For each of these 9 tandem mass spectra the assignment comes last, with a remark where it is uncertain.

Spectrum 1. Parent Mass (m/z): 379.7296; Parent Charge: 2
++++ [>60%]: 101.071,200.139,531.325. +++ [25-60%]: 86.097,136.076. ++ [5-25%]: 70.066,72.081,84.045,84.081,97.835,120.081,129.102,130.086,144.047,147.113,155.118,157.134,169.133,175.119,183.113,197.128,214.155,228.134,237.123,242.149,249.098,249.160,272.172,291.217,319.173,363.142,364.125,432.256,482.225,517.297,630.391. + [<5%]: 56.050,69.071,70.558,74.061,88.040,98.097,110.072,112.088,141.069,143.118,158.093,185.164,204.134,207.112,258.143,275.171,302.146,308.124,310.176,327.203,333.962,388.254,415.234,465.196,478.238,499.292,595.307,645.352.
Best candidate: (cam)-AVVLGSR (confidence 0.85)
Labelled peaks: Imm-V at 72.081, Imm-L/I at 86.097, a1 at 101.071, Imm-R-NH3 at 112.088, y1-NH3 at 158.093, y1 at 175.119, a2 at 200.139, b2 at 228.134, internal-LGS at 258.143, y3-NH3 at 302.146, y3 at 319.173, b3 at 327.203, y4-NH3 at 415.234, y4 at 432.256, y5 at 531.325, y6 at 630.391

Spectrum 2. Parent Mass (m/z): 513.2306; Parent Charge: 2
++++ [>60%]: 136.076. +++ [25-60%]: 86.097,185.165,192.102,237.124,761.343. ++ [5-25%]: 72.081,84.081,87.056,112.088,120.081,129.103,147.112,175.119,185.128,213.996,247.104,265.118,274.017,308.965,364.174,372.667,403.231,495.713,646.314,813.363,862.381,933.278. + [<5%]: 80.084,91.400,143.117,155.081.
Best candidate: YTDQDIS(fo)R (confidence 0.85)
Labelled peaks: Imm-L/I at 86.097, Imm-R-NH3 at 112.088, Imm-Y at 136.076, y1 at 175.119, a2 at 237.124, b2-H2O at 247.104, b2 at 265.118, y6-NH3^2+ at 372.667, y3 at 403.231, y5 at 646.314, y6 at 761.343, y7 at 862.381

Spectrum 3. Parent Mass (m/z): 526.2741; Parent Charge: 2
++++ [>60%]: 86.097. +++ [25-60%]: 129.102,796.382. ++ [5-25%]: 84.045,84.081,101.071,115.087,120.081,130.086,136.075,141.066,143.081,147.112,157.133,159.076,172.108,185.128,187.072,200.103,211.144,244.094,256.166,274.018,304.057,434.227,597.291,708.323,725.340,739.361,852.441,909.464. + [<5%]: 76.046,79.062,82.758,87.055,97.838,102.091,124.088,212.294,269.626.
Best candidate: AALAQYTE(cam)K (confidence 0.75)
Labelled peaks: Imm-Q-NH3 at 84.045, Imm-K-NH3 at 84.081, Imm-L/I at 86.097, Imm-Q at 101.071, a2 at 115.087, y1-H2O at 129.102, y1-NH3 at 130.086, Imm-Y at 136.075, b2 at 143.081, y1 at 147.112, internal-AL-CO at 157.133, internal-AQ-CO at 172.108, internal-AL at 185.128, internal-AQ at 200.103, b3 at 256.166, y3 at 434.227, y4 at 597.291, y5-NH3 at 708.323, y5 at 725.340, y6 at 796.382, y7 at 909.464

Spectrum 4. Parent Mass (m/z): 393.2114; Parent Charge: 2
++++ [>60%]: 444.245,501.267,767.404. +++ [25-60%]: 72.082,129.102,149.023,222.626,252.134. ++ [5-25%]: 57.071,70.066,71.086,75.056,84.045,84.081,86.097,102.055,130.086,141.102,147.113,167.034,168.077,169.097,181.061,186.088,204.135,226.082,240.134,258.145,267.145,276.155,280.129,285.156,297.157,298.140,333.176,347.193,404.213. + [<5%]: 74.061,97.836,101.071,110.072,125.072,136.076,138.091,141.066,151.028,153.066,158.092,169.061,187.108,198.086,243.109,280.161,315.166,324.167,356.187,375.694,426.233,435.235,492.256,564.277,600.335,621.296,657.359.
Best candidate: (cam)-QGVPAEK (confidence 0.40) or QGVPAE(cam)K (confidence 0.15)
The site of the modification is ambiguous.
Labelled peaks (first sequence): Imm-P at 70.066, Imm-V at 72.082, Imm-E-H2O at 84.045, Imm-K-NH3 at 84.081, Imm-Q at 101.071, Imm-E at 102.055, y1-H2O at 129.102, y1-NH3 at 130.086, y1 at 147.113, a1 at 158.092, b1 at 186.088, y4^2+ at 222.626, b2-NH3 at 226.082, b2 at 243.109, y2-H2O at 258.145, y2 at 276.155, internal-PAE-H2O at 280.129, internal-PAE at 298.140, b3-H2O at 324.167, y3 at 347.193, y4-H2O at 426.233, y4 at 444.245, b5-H2O at 492.256, y6 at 600.335, b6-H2O at 621.296

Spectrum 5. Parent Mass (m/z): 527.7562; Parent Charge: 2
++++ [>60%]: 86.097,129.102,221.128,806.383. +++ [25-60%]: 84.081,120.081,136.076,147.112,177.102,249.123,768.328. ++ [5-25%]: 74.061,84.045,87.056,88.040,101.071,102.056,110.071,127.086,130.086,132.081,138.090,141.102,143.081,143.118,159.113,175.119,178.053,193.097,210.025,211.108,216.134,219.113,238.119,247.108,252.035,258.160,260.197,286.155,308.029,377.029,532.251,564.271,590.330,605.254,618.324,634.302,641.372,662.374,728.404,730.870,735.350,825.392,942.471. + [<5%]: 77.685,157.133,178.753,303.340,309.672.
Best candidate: TFATSDD(cam)LK (confidence 0.45) or TFATSD(cam)DLK (confidence 0.25)
The site of the modification is ambiguous.
Labelled peaks (first sequence): a1 at 74.061, Imm-K-NH3 at 84.081, Imm-L/I at 86.097, Imm-D at 88.040, Imm-F at 120.081, y1-H2O at 129.102, y1-NH3 at 130.086, y1 at 147.112, a2 at 221.128, b2 at 249.123, y2 at 260.197, b6-H2O at 605.254, y5 at 634.302, y6 at 735.350, y7 at 806.383

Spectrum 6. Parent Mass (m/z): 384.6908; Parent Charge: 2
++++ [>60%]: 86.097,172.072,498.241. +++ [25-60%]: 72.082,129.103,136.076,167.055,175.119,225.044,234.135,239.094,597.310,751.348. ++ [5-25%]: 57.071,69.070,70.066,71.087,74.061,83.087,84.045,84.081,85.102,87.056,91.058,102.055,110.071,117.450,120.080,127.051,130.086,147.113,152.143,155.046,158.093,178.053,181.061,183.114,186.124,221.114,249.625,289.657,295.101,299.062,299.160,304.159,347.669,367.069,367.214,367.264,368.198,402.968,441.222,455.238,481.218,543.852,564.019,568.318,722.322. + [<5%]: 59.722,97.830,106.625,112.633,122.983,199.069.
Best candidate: GNVGHER (confidence 0.99)
Labelled peaks: Imm-V at 72.082, Imm-E-H2O at 84.045, Imm-N at 87.056, Imm-E at 102.055, Imm-H at 110.071, b2-NH3 at 155.046, y1-NH3 at 158.093, b2 at 172.072, y1 at 175.119, y4^2+ at 249.625, y5^2+ at 299.160, y2 at 304.159, y6-NH3^2+ at 347.669, y3 at 441.222, y4-NH3 at 481.218, y4 at 498.241, y5 at 597.310

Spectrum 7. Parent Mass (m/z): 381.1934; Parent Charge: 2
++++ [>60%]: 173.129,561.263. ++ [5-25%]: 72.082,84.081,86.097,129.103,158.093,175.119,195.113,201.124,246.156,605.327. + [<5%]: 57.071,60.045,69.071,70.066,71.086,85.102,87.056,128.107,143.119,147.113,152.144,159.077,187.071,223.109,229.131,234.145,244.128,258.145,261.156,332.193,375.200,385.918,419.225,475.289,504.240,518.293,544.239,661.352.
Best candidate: SIGEEAR (confidence 0.99)
Labelled peaks: a1 at 60.045, Imm-L/I at 86.097, y1-NH3 at 158.093, internal-GE-CO at 159.077, a2 at 173.129, y1 at 175.119, internal-GE at 187.071, b2 at 201.124, y2-NH3 at 229.131, y2 at 246.156, b3 at 258.145, y3 at 375.200, y4 at 504.240, y5-NH3 at 544.239, y5 at 561.263

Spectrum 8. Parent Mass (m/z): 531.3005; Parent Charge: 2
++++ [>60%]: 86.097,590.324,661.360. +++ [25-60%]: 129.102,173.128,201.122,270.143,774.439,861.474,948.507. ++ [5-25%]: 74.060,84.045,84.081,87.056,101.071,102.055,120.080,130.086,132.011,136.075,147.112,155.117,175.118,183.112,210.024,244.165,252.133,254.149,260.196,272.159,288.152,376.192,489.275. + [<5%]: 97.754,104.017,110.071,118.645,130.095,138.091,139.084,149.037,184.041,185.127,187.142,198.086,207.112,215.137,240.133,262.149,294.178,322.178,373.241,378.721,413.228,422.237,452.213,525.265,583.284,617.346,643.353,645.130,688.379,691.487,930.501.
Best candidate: LSSLATLNSR (confidence 0.75)
Labelled peaks: Imm-T at 74.060, Imm-L/I at 86.097, Imm-N at 87.056, a2 at 173.128, y1 at 175.118, b2-H2O at 183.112, internal-LA at 185.127, internal-TL-CO at 187.142, b2 at 201.122, internal-TL at 215.137, internal-SLA-H2O at 254.149, y2 at 262.149, b3-H2O at 270.143, internal-SLA at 272.159, b3 at 288.152, y6-H2O^2+ at 322.178, y3 at 376.192, y7-H2O^2+ at 378.721, y8-H2O^2+ at 422.237, y4 at 489.275, y5 at 590.324, y6-H2O at 643.353, y6 at 661.360, y7 at 774.439, y8 at 861.474, y9-H2O at 930.501, y9 at 948.507

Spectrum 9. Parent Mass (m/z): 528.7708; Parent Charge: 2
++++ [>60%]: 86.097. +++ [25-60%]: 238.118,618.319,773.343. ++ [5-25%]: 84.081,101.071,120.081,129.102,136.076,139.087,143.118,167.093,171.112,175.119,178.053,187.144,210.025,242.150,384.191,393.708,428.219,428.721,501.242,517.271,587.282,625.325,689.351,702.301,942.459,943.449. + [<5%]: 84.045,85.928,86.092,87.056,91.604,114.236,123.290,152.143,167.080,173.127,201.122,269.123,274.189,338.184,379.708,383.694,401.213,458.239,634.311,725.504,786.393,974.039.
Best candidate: IGIADE(cam)PER (confidence 0.60) or IGIADEPE(cam)R (confidence 0.10)
The site of the modification is ambiguous.
Labelled peaks (first sequence): Imm-E-H2O at 84.045, Imm-L/I at 86.097, a2 at 143.118, b2 at 171.112, y1 at 175.119, internal-GIA at 242.150, y3-NH3 at 384.191, y3 at 401.213, y4 at 587.282, y5 at 702.301, y6 at 773.343, y8 at 943.449

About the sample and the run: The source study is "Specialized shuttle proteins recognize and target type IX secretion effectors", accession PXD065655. Sample from Flavobacterium johnsoniae. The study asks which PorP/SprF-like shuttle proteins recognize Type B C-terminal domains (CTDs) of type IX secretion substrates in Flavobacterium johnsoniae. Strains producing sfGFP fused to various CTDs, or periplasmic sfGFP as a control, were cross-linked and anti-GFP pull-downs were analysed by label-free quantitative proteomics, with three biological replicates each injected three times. For digestion, trypsin was used. Recorded on Q Exactive Plus. Note that fragments of known charge are reported as if singly charged.